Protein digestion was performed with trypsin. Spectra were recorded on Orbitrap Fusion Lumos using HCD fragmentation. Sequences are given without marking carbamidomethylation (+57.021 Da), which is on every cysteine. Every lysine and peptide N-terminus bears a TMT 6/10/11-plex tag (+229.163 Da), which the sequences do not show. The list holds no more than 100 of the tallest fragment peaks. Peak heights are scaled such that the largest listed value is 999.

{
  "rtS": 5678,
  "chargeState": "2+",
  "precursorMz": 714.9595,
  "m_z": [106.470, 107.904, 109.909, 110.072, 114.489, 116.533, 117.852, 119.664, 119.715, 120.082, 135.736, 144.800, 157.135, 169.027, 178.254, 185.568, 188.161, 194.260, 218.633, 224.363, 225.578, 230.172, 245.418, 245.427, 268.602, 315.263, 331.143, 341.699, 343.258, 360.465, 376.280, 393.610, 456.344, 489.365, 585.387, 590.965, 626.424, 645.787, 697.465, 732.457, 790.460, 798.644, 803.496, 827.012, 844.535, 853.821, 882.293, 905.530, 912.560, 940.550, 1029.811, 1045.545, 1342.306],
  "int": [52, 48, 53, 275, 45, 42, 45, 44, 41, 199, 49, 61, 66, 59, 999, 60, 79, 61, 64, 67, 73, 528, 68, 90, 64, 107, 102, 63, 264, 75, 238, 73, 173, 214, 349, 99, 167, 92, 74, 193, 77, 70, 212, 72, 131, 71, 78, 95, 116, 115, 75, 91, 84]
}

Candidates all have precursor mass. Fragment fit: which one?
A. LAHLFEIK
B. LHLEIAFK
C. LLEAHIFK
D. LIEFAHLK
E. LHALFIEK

D; LIEFAHLK. Series b and y, matched ions: 4 for A, 2 for B, 5 for C, 11 for D and 2 for E.

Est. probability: 0.99
Annotated peaks: 376.280 y1, 489.365 y2, 626.424 y3, 697.465 y4, 844.535 y5, 343.258 b1, 456.344 b2, 585.387 b3, 732.457 b4, 803.496 b5, 940.550 b6, 315.263 a1, 912.560 a6, 110.072 imm(H), 120.082 imm(F), 230.172 whole tag